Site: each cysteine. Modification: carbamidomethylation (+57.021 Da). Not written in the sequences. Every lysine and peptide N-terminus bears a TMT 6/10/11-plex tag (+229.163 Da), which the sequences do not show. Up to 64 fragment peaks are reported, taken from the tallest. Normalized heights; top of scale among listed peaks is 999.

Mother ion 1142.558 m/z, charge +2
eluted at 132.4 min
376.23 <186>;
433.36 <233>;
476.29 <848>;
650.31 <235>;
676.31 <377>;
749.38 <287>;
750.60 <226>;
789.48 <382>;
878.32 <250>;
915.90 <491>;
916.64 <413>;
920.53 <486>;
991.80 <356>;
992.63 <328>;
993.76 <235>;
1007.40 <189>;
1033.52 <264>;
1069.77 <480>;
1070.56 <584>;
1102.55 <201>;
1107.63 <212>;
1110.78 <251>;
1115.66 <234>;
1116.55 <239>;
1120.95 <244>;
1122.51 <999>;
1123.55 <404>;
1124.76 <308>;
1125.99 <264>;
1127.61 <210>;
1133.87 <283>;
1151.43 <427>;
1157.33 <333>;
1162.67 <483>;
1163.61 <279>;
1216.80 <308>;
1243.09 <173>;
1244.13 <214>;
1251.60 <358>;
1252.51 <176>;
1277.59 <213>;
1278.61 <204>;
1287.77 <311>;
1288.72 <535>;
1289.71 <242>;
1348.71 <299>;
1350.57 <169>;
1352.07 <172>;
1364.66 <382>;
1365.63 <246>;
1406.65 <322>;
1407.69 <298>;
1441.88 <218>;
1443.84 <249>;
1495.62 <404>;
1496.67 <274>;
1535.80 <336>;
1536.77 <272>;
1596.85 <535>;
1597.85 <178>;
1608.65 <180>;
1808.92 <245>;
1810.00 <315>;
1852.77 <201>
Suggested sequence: MDSSVEEDELMLNEGK
Assignment confidence: 99%
PTMs: only the fixed ones
Molecular formula: C89[13C]8H160N20[15N]2O36S2
Calculated monoisotopic mass: 2283.1016 Da
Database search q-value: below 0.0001
Species: Homo sapiens
Measured neutral mass: 2283.101 Da
Interpreted peaks: 376.23 -> y1; 433.36 -> y2; 676.31 -> y4; 789.48 -> y5; 920.53 -> y6; 1033.52 -> y7; 1162.67 -> y8; 1277.59 -> y9; 1406.65 -> y10; 1535.80 -> y11; 1808.92 -> y14; 476.29 -> b2; 650.31 -> b4; 749.38 -> b5; 878.32 -> b6; 1007.40 -> b7; 1122.51 -> b8; 1251.60 -> b9; 1364.66 -> b10; 1495.62 -> b11; 1608.65 -> b12; 1133.87 -> prec-18(2+); 1123.55 -> b8 iso1; 1163.61 -> y8 iso1; 1252.51 -> b9 iso1; 1278.61 -> y9 iso1; 1365.63 -> b10 iso1; 1407.69 -> y10 iso1; 1496.67 -> b11 iso1; 1536.77 -> y11 iso1; 1810.00 -> y14 iso1

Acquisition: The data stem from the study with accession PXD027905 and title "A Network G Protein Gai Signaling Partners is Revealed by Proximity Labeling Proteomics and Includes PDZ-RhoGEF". Sample organism: Homo sapiens. Enzyme used for proteolysis: trypsin. For these measurements the instrument was Orbitrap Fusion and fragmentation was done by CID. Fragment m/z values are accurate only to about 0.5.